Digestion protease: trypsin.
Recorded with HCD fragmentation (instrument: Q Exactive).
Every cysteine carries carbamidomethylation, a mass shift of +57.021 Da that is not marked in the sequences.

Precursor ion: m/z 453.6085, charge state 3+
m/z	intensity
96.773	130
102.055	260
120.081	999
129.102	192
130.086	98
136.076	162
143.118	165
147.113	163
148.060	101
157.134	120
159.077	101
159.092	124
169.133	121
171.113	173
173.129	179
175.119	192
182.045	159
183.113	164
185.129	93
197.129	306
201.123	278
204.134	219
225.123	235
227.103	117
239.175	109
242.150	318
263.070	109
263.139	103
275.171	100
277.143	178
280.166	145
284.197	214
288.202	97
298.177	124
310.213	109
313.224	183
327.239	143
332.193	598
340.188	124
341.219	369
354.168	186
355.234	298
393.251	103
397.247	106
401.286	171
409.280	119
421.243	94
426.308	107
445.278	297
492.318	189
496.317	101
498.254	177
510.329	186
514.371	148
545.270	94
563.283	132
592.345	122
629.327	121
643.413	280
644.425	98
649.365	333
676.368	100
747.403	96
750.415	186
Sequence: LPVTVVTGFLGAGK (0.99)
PTMs: none | Molecular formula: C64H107N15O17 | Calculated mass: 1357.7969 Da | Matched intensity: 40% | Bonds covered: 10 of 13 | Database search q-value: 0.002 | Neutral mass: 1357.804 Da | Order not fixed by the main ion series: L1-V3, T4-V5
Peak annotations: 120.081 -> F immonium, 332.193 -> y4, 649.365 -> y7, 242.150 -> int LGA, 445.278 -> y5, 204.134 -> y2, 129.102 -> y1-H2O, 492.318 -> b5-H2O, 750.415 -> y8, 510.329 -> b5, 147.113 -> y1, 280.166 -> int PVT-H2O, 298.177 -> int PVT, 592.345 -> y6, 310.213 -> b3, 397.247 -> int PVTV, 393.251 -> b4-H2O, 496.317 -> int PVTVV, 275.171 -> y3, 130.086 -> y1-NH3